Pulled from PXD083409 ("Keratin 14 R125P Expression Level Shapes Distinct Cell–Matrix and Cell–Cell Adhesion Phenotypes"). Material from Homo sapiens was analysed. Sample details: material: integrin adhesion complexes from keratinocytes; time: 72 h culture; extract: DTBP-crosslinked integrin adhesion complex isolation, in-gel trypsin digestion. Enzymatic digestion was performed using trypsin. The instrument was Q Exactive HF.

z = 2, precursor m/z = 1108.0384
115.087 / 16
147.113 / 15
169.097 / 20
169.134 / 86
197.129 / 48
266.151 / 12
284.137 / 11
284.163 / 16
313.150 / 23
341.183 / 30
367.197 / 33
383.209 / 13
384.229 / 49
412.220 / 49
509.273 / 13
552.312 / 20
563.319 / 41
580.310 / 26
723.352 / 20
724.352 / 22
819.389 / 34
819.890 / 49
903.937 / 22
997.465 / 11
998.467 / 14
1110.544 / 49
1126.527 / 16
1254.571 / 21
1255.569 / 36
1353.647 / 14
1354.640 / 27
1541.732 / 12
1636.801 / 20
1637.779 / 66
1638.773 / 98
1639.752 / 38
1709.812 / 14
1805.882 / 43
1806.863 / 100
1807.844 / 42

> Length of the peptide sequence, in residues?
20 residues long.

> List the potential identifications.
#1 PVSGAPAPWVEQC[+57.0215]IC[+57.0215]PVGYK (confidence 99%)

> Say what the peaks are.
y1 +K	147.11
y3 +GY	367.20
y5 +PV	563.32
y6 +C[+57.0215]	723.35
b2 +PV	197.13
b3 +S	284.16
b4 +G	341.18
b5 +A	412.22
b6 +P	509.27
b7 +A	580.31
b3-H2O	266.15
a2	169.13
a7	552.31
SGAP internal	313.15
PWV internal	383.21

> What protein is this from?
Laminin subunit gamma-2 (LAMC2, Q13753), residues 370 to 389.

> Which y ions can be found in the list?
y1, y3, y5 and y6.